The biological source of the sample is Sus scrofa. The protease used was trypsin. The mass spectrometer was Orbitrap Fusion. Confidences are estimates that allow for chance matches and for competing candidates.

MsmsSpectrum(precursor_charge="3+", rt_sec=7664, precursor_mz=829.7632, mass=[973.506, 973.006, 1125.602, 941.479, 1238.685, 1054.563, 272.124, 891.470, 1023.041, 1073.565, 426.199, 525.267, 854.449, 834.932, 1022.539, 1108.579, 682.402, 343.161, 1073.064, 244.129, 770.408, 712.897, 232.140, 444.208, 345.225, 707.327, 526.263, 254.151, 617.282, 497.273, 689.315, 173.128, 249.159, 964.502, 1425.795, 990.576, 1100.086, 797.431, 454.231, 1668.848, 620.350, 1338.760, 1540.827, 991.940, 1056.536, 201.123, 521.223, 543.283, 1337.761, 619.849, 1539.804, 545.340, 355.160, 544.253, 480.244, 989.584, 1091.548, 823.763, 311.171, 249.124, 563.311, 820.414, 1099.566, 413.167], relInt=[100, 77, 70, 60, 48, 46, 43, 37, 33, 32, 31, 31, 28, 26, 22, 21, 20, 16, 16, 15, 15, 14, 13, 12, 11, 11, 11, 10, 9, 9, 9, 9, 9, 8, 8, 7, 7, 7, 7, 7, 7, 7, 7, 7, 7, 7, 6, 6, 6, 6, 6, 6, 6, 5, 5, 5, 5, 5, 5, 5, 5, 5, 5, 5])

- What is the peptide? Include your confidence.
    DGVATVYIEDSVIALSGDHSIIGR - firm

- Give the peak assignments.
  173.128: int(TV-CO)
201.123: int(TV)
232.140: y2
244.129: a3
272.124: b3
343.161: b4
345.225: y3
426.199: b5-H2O
444.208: b5
521.223: int(YIED)
525.267: b6-H2O
543.283: b6
545.340: y5
619.849: y12^2
620.350: y12^2 13C
682.402: y6
712.897: y14^2
770.408: y15^2
797.431: y7
823.763: p-H2O^3
834.932: y16^2
854.449: y8
891.470: y17^2
941.479: y9
973.006: y18^2
973.506: y18^2 13C
1022.539: y19^2
1023.041: y19^2 13C
1054.563: y10
1073.064: y20^2
1073.565: y20^2 13C
1099.566: y21-H2O^2
1108.579: y21^2
1125.602: y11
1238.685: y12
1337.761: y13
1338.760: y13 13C
1539.804: y15
1668.848: y16

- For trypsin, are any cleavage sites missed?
  There are none.

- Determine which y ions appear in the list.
  y2, y3, y5, y6, y7, y8, y9, y10, y11, y12, y13, y14, y15, y16, y17, y18, y19, y20 and y21.

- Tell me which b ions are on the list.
  b3, b4, b5 and b6.

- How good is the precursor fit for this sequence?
  A theoretical m/z of 829.7624 puts the error at +1.0 ppm.